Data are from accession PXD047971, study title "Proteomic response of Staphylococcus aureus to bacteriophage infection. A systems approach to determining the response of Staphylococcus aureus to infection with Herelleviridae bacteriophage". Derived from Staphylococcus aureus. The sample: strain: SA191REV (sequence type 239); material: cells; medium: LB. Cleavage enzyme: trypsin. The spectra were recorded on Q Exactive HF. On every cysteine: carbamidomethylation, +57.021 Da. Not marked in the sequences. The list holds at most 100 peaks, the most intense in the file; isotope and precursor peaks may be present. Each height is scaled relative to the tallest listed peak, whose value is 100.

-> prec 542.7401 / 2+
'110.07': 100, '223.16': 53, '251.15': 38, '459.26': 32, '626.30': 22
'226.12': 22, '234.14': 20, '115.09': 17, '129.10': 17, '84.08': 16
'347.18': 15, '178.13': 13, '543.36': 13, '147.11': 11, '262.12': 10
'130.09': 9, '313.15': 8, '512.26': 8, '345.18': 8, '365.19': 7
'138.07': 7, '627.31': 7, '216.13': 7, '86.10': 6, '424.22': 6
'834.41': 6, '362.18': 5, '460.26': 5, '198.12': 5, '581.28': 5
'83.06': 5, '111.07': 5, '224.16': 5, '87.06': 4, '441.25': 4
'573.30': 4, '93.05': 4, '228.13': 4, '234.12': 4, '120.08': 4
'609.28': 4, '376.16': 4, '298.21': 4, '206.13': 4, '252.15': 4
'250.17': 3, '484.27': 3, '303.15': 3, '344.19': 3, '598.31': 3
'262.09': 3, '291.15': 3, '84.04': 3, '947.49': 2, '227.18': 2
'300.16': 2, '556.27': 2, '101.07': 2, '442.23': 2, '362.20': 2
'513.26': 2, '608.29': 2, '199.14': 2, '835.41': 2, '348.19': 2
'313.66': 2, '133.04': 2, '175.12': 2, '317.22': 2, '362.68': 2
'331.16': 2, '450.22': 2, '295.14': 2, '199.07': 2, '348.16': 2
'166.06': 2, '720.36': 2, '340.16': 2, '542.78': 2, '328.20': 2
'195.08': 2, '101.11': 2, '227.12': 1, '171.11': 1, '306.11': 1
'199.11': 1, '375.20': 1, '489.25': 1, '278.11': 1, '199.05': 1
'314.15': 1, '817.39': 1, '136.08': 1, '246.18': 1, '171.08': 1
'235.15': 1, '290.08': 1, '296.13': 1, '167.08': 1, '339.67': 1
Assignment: CETMLSESK - 0.80; something else - 0.20
Observed mass: 1083.466 Da
Ion assignments:
| m/z | ion |
|---|---|
| 147.11 | y1 |
| 234.14 | y2 |
| 450.22 | y4 |
| 290.08 | b2 |
| 129.10 | y1-H2O |
| 130.09 | y1-NH3 |
| 216.13 | y2-H2O |
| 345.18 | y3-H2O |
| 133.04 | a1 |
| 262.09 | a2 |
| 84.04 | imm E-H2O |
| 84.08 | imm K-NH3 |
| 86.10 | imm L/I |
| 101.11 | imm K |
| 235.15 | y2 isotope |